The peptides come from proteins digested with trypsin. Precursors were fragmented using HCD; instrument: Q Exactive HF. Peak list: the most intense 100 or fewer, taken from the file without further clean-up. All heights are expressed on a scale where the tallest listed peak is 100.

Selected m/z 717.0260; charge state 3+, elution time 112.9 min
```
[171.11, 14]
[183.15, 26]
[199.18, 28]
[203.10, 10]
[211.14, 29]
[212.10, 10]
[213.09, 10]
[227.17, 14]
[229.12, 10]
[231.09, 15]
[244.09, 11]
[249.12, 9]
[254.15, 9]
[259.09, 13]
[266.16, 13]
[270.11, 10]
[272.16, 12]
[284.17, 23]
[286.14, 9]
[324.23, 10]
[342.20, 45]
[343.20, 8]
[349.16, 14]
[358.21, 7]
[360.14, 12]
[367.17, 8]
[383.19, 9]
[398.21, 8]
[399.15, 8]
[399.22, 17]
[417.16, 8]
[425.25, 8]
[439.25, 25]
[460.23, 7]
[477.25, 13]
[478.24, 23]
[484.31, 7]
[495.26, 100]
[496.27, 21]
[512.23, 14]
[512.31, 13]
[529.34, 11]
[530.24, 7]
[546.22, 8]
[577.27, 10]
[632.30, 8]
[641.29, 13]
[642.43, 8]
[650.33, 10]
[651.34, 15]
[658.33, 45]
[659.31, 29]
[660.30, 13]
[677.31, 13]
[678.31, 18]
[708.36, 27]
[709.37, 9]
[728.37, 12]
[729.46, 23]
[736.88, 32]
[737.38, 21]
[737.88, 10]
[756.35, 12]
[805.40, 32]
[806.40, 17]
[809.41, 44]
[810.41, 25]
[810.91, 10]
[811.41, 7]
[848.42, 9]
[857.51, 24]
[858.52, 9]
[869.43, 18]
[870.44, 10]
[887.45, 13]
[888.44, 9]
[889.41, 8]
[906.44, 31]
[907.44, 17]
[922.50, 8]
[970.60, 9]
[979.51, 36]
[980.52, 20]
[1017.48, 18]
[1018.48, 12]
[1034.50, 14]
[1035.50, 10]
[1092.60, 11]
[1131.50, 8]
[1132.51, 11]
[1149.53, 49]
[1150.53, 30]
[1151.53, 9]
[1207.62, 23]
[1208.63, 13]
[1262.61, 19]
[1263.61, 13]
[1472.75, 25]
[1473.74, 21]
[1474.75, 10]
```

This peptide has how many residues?
Its length is 18 residues.

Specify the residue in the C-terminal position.
Lysine, K.

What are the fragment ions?
284.17 is y(2); 398.21 is y(3); 495.26 is y(4); 658.33 is y(5); 805.40 is y(6); 906.44 is y(7); 1034.50 is y(8); 1149.53 is y(9); 1262.61 is y(10); 1472.75 is y(12); 736.88 is y(12)++; 171.11 is b(2); 272.16 is b(3); 530.24 is b(5); 677.31 is b(6); 887.45 is b(8); 266.16 is y(2)-H2O; 477.25 is y(4)-H2O; 478.24 is y(4)-NH3; 641.29 is y(5)-NH3; 889.41 is y(7)-NH3; 1017.48 is y(8)-NH3; 1131.50 is y(9)-H2O; 728.37 is y(12)-NH3++; 254.15 is b(3)-H2O; 383.19 is b(4)-H2O; 512.23 is b(5)-H2O; 659.31 is b(6)-H2O; 756.35 is b(7)-H2O; 869.43 is b(8)-H2O; 183.15 is int(PL-CO); 199.18 is int(LI-CO); 203.10 is int(TE-CO); 211.14 is int(PL); 212.10 is int(PN); 213.09 is int(TE-H2O); 227.17 is int(LI); 229.12 is int(ID); 231.09 is int(TE); 244.09 is int(DQ); 249.12 is int(TF); 259.09 is int(EE); 324.23 is int(PLI); 342.20 is int(LID); 349.16 is int(PNH); 358.21 is int(FPL); 360.14 is int(TEE); 417.16 is int(GTEE); 439.25 is int(PLID); 343.20 is int(LID) isotope; 496.27 is y(4) isotope; 737.38 is y(12)++ isotope; 737.88 is y(12)++ 2nd isotope; 806.40 is y(6) isotope; 870.44 is b(8)-H2O isotope; 888.44 is b(8) isotope; 907.44 is y(7) isotope; 1018.48 is y(8)-NH3 isotope; 1035.50 is y(8) isotope; 1150.53 is y(9) isotope; 1151.53 is y(9) 2nd isotope; 1263.61 is y(10) isotope; 1473.74 is y(12) isotope; 1474.75 is y(12) 2nd isotope

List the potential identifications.
LGTEEFPLIDQTFYPNHK - firm, 99%

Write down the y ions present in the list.
y2, y3, y4, y5, y6, y7, y8, y9, y10 and y12.

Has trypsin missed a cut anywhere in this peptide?
No.